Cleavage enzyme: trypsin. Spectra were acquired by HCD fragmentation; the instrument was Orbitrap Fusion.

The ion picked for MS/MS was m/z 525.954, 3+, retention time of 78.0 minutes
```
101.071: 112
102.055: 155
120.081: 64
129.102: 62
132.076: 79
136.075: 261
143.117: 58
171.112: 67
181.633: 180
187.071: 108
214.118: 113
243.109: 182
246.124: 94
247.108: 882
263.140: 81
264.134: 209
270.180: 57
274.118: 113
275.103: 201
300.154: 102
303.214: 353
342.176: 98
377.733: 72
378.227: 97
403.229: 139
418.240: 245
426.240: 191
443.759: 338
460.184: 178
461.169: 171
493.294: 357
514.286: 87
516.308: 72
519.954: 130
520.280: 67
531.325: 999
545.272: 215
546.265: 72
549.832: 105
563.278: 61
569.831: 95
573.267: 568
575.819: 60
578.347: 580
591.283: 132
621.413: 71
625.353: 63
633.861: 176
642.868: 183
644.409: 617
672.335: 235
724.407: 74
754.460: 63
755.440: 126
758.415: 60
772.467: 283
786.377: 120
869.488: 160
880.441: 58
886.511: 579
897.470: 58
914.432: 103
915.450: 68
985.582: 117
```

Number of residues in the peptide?
13 residues.

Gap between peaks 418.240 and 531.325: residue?
Subtraction gives 113.085, which matches the residue mass of leucine or isoleucine (L/I) (113.084).

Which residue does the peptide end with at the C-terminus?
K (lysine).

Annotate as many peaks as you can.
{"y2+ +RK": 303.214, "y3+ +D": 418.240, "y4+ +I": 531.325, "y5+ +I": 644.409, "y6+ +Q": 772.467, "y7+ +N": 886.511, "y7++": 443.759, "y8+ +V": 985.582, "y8++": 493.294, "y9++ +L": 549.832, "y10++ +G": 578.347, "y11++ +E": 642.868, "b5+": 591.283, "y1-H2O+": 129.102, "y6-H2O+": 754.460, "y6-NH3+": 755.440, "y6-H2O++": 377.733, "y6-NH3++": 378.227, "y7-NH3+": 869.488, "y10-NH3++": 569.831, "y11-H2O++": 633.861, "b2-H2O+": 274.118, "b2-NH3+": 275.103, "b4-H2O+": 460.184, "b4-NH3+": 461.169, "b5-H2O+": 573.267, "b6-H2O+": 672.335, "b7-H2O+": 786.377, "b8-H2O+": 914.432, "a1+": 101.071, "a2+": 264.134, "precursor-H2O+++": 519.954, "precursor-NH3+++": 520.280, "internal-GL-CO": 143.117, "internal-GL": 171.112, "internal-EG": 187.071, "internal-VN": 214.118, "internal-NQ": 243.109, "internal-GLV": 270.180, "internal-EGL": 300.154, "internal-VNQ": 342.176, "imm(E)": 102.055, "imm(Y)": 136.075}

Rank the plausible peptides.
{"QYEGLVNQIIDRK": 0.99}

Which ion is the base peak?
What appears at m/z 531.325 is y4+, namely the last 4 residues (IDRK), charge 1+.

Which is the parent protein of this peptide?
Small ribosomal subunit protein uS4c (rps4, P56799), residues 170 to 182.

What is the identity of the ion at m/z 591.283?
The ion b5+ accounts for m/z 591.283: the first 5 residues (QYEGL), charge 1+.

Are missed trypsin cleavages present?
The missed-cleavage count is 1, with no cut after R12.